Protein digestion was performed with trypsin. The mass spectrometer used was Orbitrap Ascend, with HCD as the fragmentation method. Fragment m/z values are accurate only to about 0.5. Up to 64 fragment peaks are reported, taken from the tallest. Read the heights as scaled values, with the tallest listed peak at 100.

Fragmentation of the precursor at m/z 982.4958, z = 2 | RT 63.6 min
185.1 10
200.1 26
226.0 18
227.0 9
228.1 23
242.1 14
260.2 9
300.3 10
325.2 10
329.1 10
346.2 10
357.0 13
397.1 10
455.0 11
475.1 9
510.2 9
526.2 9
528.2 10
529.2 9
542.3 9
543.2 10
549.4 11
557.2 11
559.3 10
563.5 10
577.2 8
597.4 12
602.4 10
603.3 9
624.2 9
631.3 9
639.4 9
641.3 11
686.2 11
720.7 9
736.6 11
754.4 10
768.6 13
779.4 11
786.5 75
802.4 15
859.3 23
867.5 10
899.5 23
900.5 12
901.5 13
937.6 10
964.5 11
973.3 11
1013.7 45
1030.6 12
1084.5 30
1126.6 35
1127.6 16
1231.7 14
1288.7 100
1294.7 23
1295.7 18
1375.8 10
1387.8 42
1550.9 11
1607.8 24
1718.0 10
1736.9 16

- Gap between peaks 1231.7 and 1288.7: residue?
  Observed 57.0, residue mass 57.0, matched to glycine (G).

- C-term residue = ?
  R (arginine).

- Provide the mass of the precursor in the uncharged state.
  1962.977 Da, the result of (m/z minus 1.00728) times 2.

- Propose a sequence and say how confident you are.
  NLEGYVGFANLPNQVYR(+10.01) (99%)

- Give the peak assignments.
  185.1: y(1)
786.5: y(6)
899.5: y(7)
1013.7: y(8)
1084.5: y(9)
1231.7: y(10)
1288.7: y(11)
1387.8: y(12)
1550.9: y(13)
1607.8: y(14)
1736.9: y(15)
228.1: b(2)
577.2: b(5)
397.1: b(4)-17
559.3: b(5)-18
200.1: a(2)
329.1: a(3)
549.4: a(5)
973.3: precursor-18^2
900.5: y(7) 13C